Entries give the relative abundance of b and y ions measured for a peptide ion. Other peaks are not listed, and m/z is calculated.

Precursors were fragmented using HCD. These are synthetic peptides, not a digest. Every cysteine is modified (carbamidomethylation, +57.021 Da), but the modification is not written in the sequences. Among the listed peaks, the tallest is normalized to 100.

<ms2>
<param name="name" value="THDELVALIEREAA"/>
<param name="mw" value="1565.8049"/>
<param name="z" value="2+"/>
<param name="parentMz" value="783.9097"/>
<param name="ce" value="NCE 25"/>
<MZ>1328.706 1213.679 1084.636 992.541 971.552 879.457 872.484 801.446 766.373 739.386 733.386 703.867 695.336 688.362 639.346 596.267 575.278 483.183 446.236 354.141 239.114</MZ>
<RelativeIntensity>67 27 20 20 60 20 87 27 33 100 33 40 53 33 7 40 20 20 13 33 73</RelativeIntensity>
<ann>"y12" "y11" "y10" "b9" "y9" "b8" "y8" "y7" "b7" "b13++" "y13++" "b12++" "b6" "y6" "b11++" "b5" "y5" "b4" "y4" "b3" "b2"</ann>
</ms2>

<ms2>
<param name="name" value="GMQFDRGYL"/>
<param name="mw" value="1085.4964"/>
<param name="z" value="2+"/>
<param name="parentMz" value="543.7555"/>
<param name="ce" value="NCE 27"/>
<MZ>955.409 898.442 792.346 770.383 735.324 623.315 515.245 508.288 449.725 317.128 295.165 189.069 132.102</MZ>
<RelativeIntensity>25 82 11 100 4 32 3 7 14 13 2 22 27</RelativeIntensity>
<ann>"b8" "y7" "b7" "y6" "b6" "y5" "y8++" "y4" "y7++" "b3" "y2" "b2" "y1"</ann>
</ms2>

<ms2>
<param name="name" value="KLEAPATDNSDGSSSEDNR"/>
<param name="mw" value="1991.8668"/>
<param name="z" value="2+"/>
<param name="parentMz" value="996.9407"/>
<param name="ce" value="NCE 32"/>
<MZ>1622.652 1551.615 1454.563 1383.526 1282.478 1167.451 1142.532 1053.408 966.376 851.349 826.430 776.311 442.266 371.229 289.162 242.186 175.119</MZ>
<RelativeIntensity>17 92 19 24 22 57 17 22 17 100 16 32 44 17 93 21 13</RelativeIntensity>
<ann>"y16" "y15" "y14" "y13" "y12" "y11" "b11" "y10" "y9" "y8" "b8" "y15++" "b4" "b3" "y2" "b2" "y1"</ann>
</ms2>

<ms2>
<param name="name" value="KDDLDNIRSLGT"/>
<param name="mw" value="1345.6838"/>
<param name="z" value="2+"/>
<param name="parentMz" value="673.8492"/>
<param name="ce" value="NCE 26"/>
<MZ>1218.596 1103.569 988.542 875.458 760.431 646.388 614.320 587.267 585.809 533.304 472.240 359.156 244.129</MZ>
<RelativeIntensity>80 60 40 60 80 20 60 60 100 40 20 60 40</RelativeIntensity>
<ann>"y11" "y10" "y9" "y8" "y7" "y6" "b11++" "b5" "b10++" "y5" "b4" "b3" "b2"</ann>
</ms2>

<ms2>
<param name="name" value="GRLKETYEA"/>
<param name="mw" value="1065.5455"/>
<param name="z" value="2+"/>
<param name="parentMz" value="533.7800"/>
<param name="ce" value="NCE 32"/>
<MZ>848.462 685.399 584.352 489.256 455.309 424.735 382.161 343.203 327.214 292.679 219.098 214.130</MZ>
<RelativeIntensity>97 80 88 100 43 65 10 27 18 7 17 18</RelativeIntensity>
<ann>"b7" "b6" "b5" "b8++" "b4" "b7++" "y3" "b6++" "b3" "b5++" "y2" "b2"</ann>
</ms2>

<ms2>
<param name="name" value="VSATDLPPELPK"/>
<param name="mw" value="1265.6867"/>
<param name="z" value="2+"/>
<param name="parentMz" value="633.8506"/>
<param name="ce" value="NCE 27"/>
<MZ>1167.626 1080.594 1023.536 1009.556 908.509 793.482 680.398 587.304 583.345 540.800 505.282 474.219 359.193 357.250 258.145 244.166 187.108</MZ>
<RelativeIntensity>6 11 2 16 19 17 100 11 6 2 1 7 5 3 2 11 9</RelativeIntensity>
<ann>"y11" "y10" "b10" "y9" "y8" "y7" "y6" "b6" "y5" "y10++" "y9++" "b5" "b4" "y3" "b3" "y2" "b2"</ann>
</ms2>

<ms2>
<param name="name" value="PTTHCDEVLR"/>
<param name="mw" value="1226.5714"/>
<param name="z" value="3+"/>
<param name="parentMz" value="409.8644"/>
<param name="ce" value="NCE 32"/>
<MZ>928.431 841.315 791.372 631.341 565.767 516.314 515.243 464.719 437.214 421.161 396.189 387.271 356.640 300.155 299.126 288.203 219.111 199.108 175.119</MZ>
<RelativeIntensity>20 3 100 48 23 43 16 100 7 4 3 28 13 3 3 26 3 23 42</RelativeIntensity>
<ann>"y7" "b7" "y6" "y5" "y9++" "y4" "y8++" "y7++" "b4" "b7++" "y6++" "y3" "b6++" "b3" "b5++" "y2" "b4++" "b2" "y1"</ann>
</ms2>